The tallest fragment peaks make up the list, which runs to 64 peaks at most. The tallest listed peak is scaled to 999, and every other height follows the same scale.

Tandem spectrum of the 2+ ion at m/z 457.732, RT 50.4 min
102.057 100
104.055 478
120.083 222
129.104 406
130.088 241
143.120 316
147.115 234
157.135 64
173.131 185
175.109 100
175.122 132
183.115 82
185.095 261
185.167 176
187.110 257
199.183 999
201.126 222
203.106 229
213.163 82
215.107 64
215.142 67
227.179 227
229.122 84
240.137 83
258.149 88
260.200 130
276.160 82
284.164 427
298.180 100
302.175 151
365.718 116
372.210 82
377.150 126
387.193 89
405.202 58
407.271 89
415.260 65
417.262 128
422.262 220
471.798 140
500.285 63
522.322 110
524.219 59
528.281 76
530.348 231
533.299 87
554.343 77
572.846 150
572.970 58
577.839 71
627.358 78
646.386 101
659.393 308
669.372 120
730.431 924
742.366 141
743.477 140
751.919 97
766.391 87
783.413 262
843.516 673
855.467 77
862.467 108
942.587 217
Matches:
#1 MNDFFLK	secure, 99%
Monoisotopic mass: 913.4368 Da
Bond coverage: 6 of 6
Source protein: GNAT family N-acetyltransferase (BTBSAS_10190, A0A1D2K000)
Protein positions: 133-139
Organism: Brochothrix thermosphacta
Assignments:
104.06 → immonium M
129.10 → y1-H2O
783.41 → y6
130.09 → y1-NH3
147.12 → y1
120.08 → immonium F
260.20 → y2
669.37 → y5
407.27 → y3
766.39 → y6-NH3
554.34 → y4
Further peaks fit a co-eluting peptide: LLTTVIAEINKR, charge 3, m/z 457.62; its peaks: y1 175.12, b2 227.18, y3 417.26, y4 530.35, y5 659.39, y6 730.43, y7 843.52, y8 942.59

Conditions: The digest was prepared with trypsin. MS instrument: Q Exactive HF-X | fragmentation: HCD.